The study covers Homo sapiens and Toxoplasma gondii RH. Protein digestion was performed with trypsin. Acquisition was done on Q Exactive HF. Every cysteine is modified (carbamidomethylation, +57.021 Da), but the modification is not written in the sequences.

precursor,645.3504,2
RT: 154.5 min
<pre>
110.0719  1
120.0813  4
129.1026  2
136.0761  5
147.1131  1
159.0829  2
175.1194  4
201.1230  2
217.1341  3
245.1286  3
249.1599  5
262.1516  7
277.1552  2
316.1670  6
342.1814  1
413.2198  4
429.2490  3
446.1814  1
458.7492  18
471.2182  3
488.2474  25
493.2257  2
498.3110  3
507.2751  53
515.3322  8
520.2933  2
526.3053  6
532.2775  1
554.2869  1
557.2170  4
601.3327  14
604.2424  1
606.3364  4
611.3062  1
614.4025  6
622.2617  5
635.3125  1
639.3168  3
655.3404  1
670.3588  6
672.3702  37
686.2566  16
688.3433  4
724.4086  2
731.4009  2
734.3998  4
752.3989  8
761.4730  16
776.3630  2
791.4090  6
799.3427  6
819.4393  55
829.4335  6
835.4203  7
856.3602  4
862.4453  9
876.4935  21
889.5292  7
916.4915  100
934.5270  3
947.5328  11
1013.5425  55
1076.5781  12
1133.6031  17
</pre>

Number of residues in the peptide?
11 residues long.

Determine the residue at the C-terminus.
Arginine, symbol R.

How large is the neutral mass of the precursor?
Taking the proton mass 1.00728 off the m/z and then multiplying by 2 gives 1288.686 Da.

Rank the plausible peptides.
YLPPFALPESR
Assignment confidence: confident

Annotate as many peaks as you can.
{"imm F": 120.0813, "imm Y": 136.0761, "y1": 175.1194, "internal PF-CO": 217.1341, "internal PF": 245.1286, "a2": 249.1599, "y2": 262.1516, "b2": 277.1552, "internal PFA": 316.1670, "internal PPF": 342.1814, "internal PPFA": 413.2198, "internal PFAL": 429.2490, "y8²⁺": 458.7492, "y4-NH3": 471.2182, "y4": 488.2474, "y9²⁺": 507.2751, "internal PPFAL": 526.3053, "y5": 601.3327, "y6-NH3": 655.3404, "y6": 672.3702, "y7": 819.4393, "y8": 916.4915, "y9": 1013.5425}
Likely co-fragmented peptide: HSM[Oxidation]GQEIGEADFVNIIR (3+), giving y4 515.3322, b5 557.2170, y5 614.4025, b6 686.2566, y6 761.4730, b7 799.3427, b8 856.3602, y7 876.4935, y8 947.5328, y9 1076.5781, y10 1133.6031